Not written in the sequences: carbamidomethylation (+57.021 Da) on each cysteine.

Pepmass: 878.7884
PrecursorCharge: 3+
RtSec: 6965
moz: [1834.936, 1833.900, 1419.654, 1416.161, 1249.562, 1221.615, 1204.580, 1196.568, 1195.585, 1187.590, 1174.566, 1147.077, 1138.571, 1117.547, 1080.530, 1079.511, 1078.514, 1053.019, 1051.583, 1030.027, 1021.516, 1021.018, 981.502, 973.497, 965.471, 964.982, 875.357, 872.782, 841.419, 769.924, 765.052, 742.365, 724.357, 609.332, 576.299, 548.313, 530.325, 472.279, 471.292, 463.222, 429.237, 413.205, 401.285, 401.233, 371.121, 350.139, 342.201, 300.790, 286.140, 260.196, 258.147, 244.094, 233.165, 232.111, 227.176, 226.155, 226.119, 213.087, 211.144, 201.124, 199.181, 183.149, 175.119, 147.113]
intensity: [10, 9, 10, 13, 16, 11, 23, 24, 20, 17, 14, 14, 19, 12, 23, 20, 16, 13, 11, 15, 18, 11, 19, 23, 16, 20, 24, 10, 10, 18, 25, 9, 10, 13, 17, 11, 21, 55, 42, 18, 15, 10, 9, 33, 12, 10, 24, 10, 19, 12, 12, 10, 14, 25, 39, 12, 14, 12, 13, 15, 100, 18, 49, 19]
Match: LLDSFIYEDQIRPQDRDELLR (confidence 0.99)
Theoretical neutral mass: 2633.3449 Da; Precursor error: -0.6 ppm; Bond coverage: 11 of 20; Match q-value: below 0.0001; Neutral mass: 2633.343 Da
Fragment matches:
- y1, 175.119
- a2, 199.181
- int. PQ, 226.119
- b2, 227.176
- int. DQ, 244.094
- b3, 342.201
- y6^2+, 401.233
- y3, 401.285
- b4, 429.237
- int. LDSF, 463.222
- y4, 530.325
- b5, 576.299
- y18^3+, 765.052
- y12^2+, 769.924
- parent-H2O^3+, 872.782
- y15-NH3^2+, 964.982
- y15^2+, 973.497
- b8, 981.502
- y16-H2O^2+, 1021.018
- y16-NH3^2+, 1021.516
- y16^2+, 1030.027
- b17^2+, 1053.019
- b9-H2O, 1078.514
- b9-H2O 13C, 1079.511
- b18^2+, 1117.547
- y18-NH3^2+, 1138.571
- y18^2+, 1147.077
- y19-H2O^2+, 1195.585
- y19^2+, 1204.580
- b20-H2O^2+, 1221.615
- b15, 1833.900

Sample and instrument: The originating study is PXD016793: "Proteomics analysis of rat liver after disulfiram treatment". The sample comes from Rattus norvegicus. Experimental condition: strain: Sprague-Dawley; material: liver; treatment: none (standard diet alone); dose: 0 mg/kg body weight; medium: standard diet; time: 12 weeks. The digesting enzyme was trypsin. Fragmentation was carried out by HCD, with Q Exactive as the instrument.